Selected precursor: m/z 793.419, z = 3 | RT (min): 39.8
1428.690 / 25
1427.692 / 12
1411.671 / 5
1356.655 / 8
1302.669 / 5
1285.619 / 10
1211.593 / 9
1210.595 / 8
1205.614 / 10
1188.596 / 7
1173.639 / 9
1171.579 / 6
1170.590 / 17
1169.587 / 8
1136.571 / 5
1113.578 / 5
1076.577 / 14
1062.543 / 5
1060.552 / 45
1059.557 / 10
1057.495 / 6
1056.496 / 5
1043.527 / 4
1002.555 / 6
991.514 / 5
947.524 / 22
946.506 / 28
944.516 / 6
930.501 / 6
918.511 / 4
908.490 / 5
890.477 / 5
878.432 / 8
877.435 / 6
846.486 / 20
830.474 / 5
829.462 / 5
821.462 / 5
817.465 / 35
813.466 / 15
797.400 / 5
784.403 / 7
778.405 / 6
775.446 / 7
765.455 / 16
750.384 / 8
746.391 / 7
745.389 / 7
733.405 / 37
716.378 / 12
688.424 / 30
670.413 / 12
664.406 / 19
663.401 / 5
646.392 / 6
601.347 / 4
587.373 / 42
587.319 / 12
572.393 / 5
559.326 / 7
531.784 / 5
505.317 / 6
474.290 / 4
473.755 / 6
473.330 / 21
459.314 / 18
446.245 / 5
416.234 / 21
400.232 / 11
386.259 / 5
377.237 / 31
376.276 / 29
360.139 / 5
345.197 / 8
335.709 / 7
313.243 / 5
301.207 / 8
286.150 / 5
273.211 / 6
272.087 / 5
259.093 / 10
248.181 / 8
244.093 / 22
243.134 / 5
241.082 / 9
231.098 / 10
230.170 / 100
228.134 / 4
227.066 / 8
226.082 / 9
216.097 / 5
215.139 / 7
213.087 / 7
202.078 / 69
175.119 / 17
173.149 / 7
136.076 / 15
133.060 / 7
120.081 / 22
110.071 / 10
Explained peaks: 230.170 intact tag | 1060.552 b7+ | 587.373 b3+ | 733.405 y4+ | 817.465 b5+ | 377.237 b1+ | 688.424 b4+ | 946.506 b6+ | 947.524 y6+ | 120.081 immonium F | 244.093 y2-H2O+ | 846.486 y5+ | 1076.577 y7+ | 716.378 y4-NH3+ | 670.413 b4-H2O+ | 1205.614 y8+ | 1059.557 y7-NH3+ | 1173.639 b8+ | 1188.596 y8-NH3+ | 133.060 y1+ | 930.501 y6-NH3+ | 1302.669 b9+ | 360.139 internal-TEE | 572.393 internal-TIK(tmt) | 829.462 y5-NH3+ | 1043.527 b7-NH3+ | 601.347 internal-K(tmt)NE | 474.290 b2+ | 918.511 a6+
Putative peptide: (tmt)-FPITEENLEETIK(tmt)NEN
Reliability: confident
Could also be: -
Modifications: a TMT 6/10/11-plex tag on the N-terminus and a TMT 6/10/11-plex tag on K13
Share of listed intensity explained: 45%
Bonds covered: 13 of 15
Order not fixed by the main ion series: K13-E15

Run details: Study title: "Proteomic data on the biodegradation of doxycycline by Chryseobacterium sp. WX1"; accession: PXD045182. Taxonomy: Chryseobacterium sp. P567. The sample: strain: WX1; material: cells; time: 24 h; medium: doxycycline degradation medium. Proteolytic enzyme: trypsin. Spectra were recorded on Orbitrap Exploris 480 using HCD fragmentation.